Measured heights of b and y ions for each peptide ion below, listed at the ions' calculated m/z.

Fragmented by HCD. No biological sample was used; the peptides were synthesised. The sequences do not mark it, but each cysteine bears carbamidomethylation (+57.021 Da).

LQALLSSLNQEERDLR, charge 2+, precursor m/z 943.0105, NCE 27
175.119	10	y1
242.150	6	b2
288.203	100	y2
313.187	10	b3
403.230	3	y3
426.271	5	b4
539.355	2	b5
559.331	5	y4
630.321	1	y10(2+)
673.837	2	y11(2+)
688.374	4	y5
786.921	1	y13(2+)
817.416	1	y6
822.439	2	y14(2+)
886.469	2	y15(2+)
940.546	1	b9
945.475	1	y7
1059.518	1	y8
1172.602	1	y9
1197.647	1	b11
1326.690	1	b12
1346.666	2	y11
1459.750	1	y12
1482.791	1	b13
1597.818	57	b14
1710.902	5	b15

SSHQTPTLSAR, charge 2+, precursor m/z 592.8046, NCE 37
175.071	1	b2
175.119	19	y1
246.156	4	y2
312.130	33	b3
322.690	3	y6(2+)
333.188	8	y3
440.189	18	b4
446.272	4	y4
505.773	18	y9(2+)
541.237	7	b5
547.320	4	y5
549.289	1	y10(2+)
644.373	100	y6
745.420	75	y7
873.479	72	y8
1010.538	3	y9

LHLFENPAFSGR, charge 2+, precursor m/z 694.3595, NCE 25
175.119	1	y1
232.140	1	y2
251.150	100	b2
319.172	4	y3
364.234	53	b3
466.241	3	y4
511.303	9	b4
537.278	2	y5
569.288	1	y10(2+)
634.331	20	y6
637.817	42	y11(2+)
640.345	10	b5
748.374	18	y7
754.388	10	b6
851.441	1	b7
877.416	20	y8
922.478	2	b8
1024.485	54	y9
1069.547	3	b9
1137.569	86	y10
1156.579	1	b10
1274.628	1	y11

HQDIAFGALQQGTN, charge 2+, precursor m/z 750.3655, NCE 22
133.061	35	y1
234.108	35	y2
266.125	10	b2
291.130	47	y3
381.152	10	b3
385.185	1	b7(2+)
419.188	100	y4
420.704	11	b8(2+)
477.246	22	b9(2+)
494.236	57	b4
541.275	10	b10(2+)
547.247	66	y5
565.273	86	b5
605.304	32	b11(2+)
633.815	49	b12(2+)
660.331	43	y6
684.339	65	b13(2+)
712.341	86	b6
731.368	8	y7
769.363	20	b7
788.390	38	y8
840.400	84	b8
935.458	37	y9
953.484	96	b9
1006.495	20	y10
1081.542	92	b10
1119.579	2	y11
1209.601	52	b11
1266.623	17	b12
1367.670	3	b13